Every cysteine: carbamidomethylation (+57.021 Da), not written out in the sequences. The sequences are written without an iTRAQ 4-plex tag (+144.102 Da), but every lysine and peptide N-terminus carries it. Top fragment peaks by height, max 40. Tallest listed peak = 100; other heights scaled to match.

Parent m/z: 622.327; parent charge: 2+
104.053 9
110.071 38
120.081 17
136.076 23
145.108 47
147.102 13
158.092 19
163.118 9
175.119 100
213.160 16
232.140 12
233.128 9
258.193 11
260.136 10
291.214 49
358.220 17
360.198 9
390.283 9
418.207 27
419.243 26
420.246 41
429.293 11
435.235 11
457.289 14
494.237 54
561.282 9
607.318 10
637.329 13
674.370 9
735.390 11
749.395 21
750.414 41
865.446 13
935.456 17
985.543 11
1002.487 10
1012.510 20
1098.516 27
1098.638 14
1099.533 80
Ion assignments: y1 = 175.119; y3 = 435.235; y5 = 637.329; y6 = 750.414; y7 = 865.446; y8 = 1012.510; b1 = 232.140; b3 = 494.237; b4 = 607.318; y1-NH3 = 158.092; y3-NH3 = 418.207; immonium F = 120.081; immonium Y = 136.076; intact tag = 145.108
Possible identities: {"SFDLTTPYR": "high, 99%"}
PTMs: only the fixed ones
Calculated mass: 1242.6366 Da
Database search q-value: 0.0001
Protein: Arf-GAP with Rho-GAP domain, ANK repeat and PH domain-containing protein 1 (Arap1, Q4LDD4)
Order not shown by the fragments: P7-Y8

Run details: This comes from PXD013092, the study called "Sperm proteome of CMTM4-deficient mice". organism=Mus musculus. Experimental condition: material: sperm; itraq mix: Cmtm4 knockout and wild type. Cleavage enzyme: trypsin. Note that the instrument was Q Exactive.